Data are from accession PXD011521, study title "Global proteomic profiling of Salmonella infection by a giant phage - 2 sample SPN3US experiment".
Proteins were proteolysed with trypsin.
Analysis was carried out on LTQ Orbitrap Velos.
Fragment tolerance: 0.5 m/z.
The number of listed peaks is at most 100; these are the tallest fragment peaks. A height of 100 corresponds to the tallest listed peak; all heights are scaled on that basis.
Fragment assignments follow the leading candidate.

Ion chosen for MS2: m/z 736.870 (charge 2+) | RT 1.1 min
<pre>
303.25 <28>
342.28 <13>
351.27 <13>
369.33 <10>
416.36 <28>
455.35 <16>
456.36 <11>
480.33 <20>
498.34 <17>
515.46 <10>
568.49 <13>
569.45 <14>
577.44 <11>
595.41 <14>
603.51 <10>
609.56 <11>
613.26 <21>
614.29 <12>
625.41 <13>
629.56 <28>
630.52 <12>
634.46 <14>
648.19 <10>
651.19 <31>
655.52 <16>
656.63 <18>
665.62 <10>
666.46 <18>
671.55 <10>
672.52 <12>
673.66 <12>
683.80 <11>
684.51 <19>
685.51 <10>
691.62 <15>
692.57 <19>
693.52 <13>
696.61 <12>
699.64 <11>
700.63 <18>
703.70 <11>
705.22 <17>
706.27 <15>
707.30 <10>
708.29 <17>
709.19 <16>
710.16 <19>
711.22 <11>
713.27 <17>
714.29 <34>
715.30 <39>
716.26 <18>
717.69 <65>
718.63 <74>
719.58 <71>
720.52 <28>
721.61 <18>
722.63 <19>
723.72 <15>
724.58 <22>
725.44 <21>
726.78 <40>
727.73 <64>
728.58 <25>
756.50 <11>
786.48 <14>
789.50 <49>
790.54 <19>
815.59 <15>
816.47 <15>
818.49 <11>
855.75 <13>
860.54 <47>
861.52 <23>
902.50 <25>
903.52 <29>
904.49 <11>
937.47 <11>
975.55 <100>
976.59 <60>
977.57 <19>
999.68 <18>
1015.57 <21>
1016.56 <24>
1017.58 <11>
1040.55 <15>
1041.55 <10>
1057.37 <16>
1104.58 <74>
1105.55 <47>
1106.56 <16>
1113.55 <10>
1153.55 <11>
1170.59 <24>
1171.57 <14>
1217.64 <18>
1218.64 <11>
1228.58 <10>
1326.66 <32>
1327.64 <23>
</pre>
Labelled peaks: [(303.25, "y3 +GVK"), (416.36, "y4 +L"), (515.46, "y5 +V"), (629.56, "y6 +N"), (789.50, "y7 +C(+57.02)"), (860.54, "y8 +A"), (975.55, "y9 +D"), (1104.58, "y10 +E"), (1217.64, "y11 +L"), (609.56, "y11(2+)"), (369.33, "b4"), (498.34, "b5 +E"), (613.26, "b6 +D"), (1170.59, "b11"), (1326.66, "b13 +GV"), (351.27, "b4-H2O"), (480.33, "b5-H2O"), (595.41, "b6-H2O"), (1153.55, "b11-NH3"), (727.73, "parent-H2O(2+)"), (630.52, "y6 isotope"), (790.54, "y7 isotope"), (861.52, "y8 isotope"), (976.59, "y9 isotope"), (1105.55, "y10 isotope"), (1171.57, "b11 isotope"), (1218.64, "y11 isotope"), (1327.64, "b13 isotope")]
First choice: GPTLEDAC(+57.02)NVLGVK, probability 0.99
Modifications: carbamidomethylation on C8
Chemical formula: C62H105N17O22S
Calculated mass: 1471.7341 Da
Intensity explained: 38%
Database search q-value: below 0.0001
Neutral mass: 1471.725 Da
Residues whose order the peaks leave open: G1-T3, G12-V13